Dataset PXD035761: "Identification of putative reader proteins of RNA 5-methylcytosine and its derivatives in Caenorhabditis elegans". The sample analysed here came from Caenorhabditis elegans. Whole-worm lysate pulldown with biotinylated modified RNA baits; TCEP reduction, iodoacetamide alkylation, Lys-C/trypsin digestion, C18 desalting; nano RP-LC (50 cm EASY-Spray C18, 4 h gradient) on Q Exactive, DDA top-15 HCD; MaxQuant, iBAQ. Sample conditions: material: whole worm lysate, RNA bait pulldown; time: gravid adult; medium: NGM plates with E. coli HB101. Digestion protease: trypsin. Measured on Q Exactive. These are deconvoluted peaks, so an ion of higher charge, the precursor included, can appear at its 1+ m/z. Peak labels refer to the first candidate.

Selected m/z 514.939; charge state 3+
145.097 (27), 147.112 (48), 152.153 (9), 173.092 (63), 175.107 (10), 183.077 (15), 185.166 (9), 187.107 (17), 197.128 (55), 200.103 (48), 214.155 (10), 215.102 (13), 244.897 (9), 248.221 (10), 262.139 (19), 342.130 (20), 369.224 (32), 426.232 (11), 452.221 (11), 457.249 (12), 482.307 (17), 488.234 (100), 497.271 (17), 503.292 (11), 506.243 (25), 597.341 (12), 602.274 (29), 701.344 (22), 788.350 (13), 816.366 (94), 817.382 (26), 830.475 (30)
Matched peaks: 145.097 [int. TA-CO] | 147.112 [y1] | 173.092 [int. TA] | 175.107 [a2] | 187.107 [int. VD-CO] | 215.102 [int. VD] | 262.139 [y2] | 342.130 [int. PED] | 426.232 [b5-H2O] | 488.234 [y4] | 497.271 [b6-H2O] | 602.274 [y5] | 701.344 [y6] | 816.366 [y7]
Call: TTAAVALVDVNPEDK
Estimated probability: 0.90
Modifications: none; Formula: C66H111N17O25; Theoretical neutral mass: 1541.7937 Da; Share of listed intensity explained: 58%; Protein match: Large ribosomal subunit protein eL8 (rpl-7A, Q966C6); Organism: Caenorhabditis elegans